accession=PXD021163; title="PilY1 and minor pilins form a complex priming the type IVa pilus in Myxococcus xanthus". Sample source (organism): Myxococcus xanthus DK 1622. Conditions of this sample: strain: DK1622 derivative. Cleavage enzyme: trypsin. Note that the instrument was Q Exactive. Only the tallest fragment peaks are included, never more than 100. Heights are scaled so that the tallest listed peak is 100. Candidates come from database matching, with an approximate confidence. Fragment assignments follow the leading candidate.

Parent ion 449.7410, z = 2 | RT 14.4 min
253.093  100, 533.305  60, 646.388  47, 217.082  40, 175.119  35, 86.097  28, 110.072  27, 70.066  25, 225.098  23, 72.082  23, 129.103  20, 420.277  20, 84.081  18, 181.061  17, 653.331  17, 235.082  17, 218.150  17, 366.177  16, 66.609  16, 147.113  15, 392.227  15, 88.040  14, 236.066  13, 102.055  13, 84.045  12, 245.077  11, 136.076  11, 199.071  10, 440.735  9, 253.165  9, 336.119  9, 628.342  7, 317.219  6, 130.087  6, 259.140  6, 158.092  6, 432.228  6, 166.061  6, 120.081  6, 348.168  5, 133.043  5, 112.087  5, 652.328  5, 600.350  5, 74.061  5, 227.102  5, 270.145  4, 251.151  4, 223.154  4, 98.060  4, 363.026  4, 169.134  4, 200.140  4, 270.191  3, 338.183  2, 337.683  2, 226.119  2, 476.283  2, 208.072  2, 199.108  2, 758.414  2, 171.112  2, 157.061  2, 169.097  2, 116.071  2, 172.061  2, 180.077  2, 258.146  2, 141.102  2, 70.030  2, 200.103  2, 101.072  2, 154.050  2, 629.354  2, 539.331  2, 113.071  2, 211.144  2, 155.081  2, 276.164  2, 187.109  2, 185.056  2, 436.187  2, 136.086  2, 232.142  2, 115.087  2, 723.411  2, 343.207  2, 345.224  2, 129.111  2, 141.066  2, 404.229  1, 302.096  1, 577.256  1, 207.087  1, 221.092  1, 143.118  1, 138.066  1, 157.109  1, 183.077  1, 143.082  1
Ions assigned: imm(T) (74.061), imm(L/I) (86.097), a(1) (88.040), imm(H) (110.072), imm(R-17) (112.087), int LG-28 (143.118), y(1)-18 (157.109), y(1)-17 (158.092), int LG (171.112), y(1) (175.119), int HL-28 (223.154), a(2) (225.098), b(2)-18 (235.082), int HL (251.151), b(2) (253.093), int LGS (258.146), y(2)-17 (259.140), y(2) (276.164), a(3) (338.183), b(3)-18 (348.168), b(3) (366.177), y(7)^2 (392.227), precursor-18^2 (440.735), y(4) (476.283), y(5) (533.305), y(6) (646.388)
Match: DHLGSITR
How sure: 0.99
PTMs: none; Molecular formula: C37H63N13O13; Mass error: +0.7 ppm; Explained intensity: 49%; Bonds covered: 6 of 7; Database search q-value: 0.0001; Protein's organism: Myxococcus xanthus; Order not fixed by the main ion series: S5-I6